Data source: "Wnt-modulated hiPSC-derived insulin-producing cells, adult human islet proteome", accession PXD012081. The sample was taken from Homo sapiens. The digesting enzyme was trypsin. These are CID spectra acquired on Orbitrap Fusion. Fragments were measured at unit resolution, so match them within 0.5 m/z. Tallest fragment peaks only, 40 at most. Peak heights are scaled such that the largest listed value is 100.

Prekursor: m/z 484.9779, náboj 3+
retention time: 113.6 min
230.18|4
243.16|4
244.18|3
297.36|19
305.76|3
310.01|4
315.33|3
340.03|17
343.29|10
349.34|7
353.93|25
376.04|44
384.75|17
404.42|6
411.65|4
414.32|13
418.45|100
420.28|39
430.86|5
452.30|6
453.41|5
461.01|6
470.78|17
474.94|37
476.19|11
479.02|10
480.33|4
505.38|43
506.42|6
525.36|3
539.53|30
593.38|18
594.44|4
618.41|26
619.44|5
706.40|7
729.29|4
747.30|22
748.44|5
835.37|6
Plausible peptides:
- (+229.16)-IHLLELEK(+229.16) (confidence 0.50)
- (+229.16)-LHIIELEK(+229.16) (confidence 0.50)
These differ only by I and L, which have the same mass.
Observed mass: 1451.912 Da
Peaks accounted for (top candidate): b3++ at 297.36 | a1 at 315.33 | b1 at 343.29 | b4++ at 353.93 | y1 at 376.04 | b5++ at 418.45 | y5++ at 430.86 | a2 at 452.30 | b6++ at 474.94 | b2 at 480.33 | y2 at 505.38 | y2 isotope at 506.42 | b7++ at 539.53 | b3 at 593.38 | b3 isotope at 594.44 | y3 at 618.41 | y3 isotope at 619.44 | b4 at 706.40 | y4 at 747.30 | y4 isotope at 748.44 | b5 at 835.37